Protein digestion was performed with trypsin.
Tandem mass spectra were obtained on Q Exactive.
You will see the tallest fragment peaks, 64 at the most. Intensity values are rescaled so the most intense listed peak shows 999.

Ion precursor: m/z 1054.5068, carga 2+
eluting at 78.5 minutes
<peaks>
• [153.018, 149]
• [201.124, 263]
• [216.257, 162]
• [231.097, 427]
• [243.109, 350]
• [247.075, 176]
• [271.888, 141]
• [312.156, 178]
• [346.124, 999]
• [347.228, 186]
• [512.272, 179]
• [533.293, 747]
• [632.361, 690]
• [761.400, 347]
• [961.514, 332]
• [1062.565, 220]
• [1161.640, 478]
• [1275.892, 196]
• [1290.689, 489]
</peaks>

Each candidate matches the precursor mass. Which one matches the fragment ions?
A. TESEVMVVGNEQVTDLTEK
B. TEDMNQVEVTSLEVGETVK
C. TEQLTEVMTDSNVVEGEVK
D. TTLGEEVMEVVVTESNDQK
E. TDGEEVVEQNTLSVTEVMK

TEDMNQVEVTSLEVGETVK (B).

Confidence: almost certain
Annotated peaks:
- 201.124: internal VT
- 231.097: b2
- 243.109: internal NQ
- 247.075: internal DM
- 346.124: b3
- 347.228: y3
- 533.293: y5
- 632.361: y6
- 761.400: y7
- 961.514: y9
- 1062.565: y10
- 1161.640: y11
- 1290.689: y12